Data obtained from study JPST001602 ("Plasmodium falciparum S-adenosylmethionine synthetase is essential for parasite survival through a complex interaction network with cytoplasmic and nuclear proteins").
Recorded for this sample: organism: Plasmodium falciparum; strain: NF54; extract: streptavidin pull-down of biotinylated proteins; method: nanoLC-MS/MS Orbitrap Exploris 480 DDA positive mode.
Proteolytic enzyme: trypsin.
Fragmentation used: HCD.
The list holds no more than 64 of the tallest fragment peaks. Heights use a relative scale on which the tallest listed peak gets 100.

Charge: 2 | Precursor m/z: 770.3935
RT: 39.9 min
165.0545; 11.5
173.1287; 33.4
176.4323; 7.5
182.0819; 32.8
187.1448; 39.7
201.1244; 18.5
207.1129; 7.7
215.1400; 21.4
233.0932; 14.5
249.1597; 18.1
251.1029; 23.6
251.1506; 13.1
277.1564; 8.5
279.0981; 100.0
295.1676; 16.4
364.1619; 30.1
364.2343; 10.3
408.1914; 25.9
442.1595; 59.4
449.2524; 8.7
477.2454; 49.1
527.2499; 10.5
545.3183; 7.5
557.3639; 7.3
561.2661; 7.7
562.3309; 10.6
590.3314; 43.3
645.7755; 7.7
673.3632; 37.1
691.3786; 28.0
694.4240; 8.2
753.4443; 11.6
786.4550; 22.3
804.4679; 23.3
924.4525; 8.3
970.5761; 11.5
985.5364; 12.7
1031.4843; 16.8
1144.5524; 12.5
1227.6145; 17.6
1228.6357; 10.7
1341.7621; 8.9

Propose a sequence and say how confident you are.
{"YDYIPEHLITLY": "99%"}

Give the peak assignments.
182.08,y1 +Y
295.17,y2 +L
985.54,y8
279.10,b2 +YD
442.16,b3 +Y
1031.48,b8
1144.55,b9 +I
277.16,y2-H2O
1227.61,b10-H2O
251.10,a2
364.16,internal PEH
364.23,internal HLI
477.25,internal IPEH
590.33,internal PEHLI
691.38,internal PEHLIT

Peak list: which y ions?
y1, y2 and y8.

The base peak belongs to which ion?
The peak at m/z 279.0981 is assigned to b2, which represents the first 2 residues (YD), charge 1+.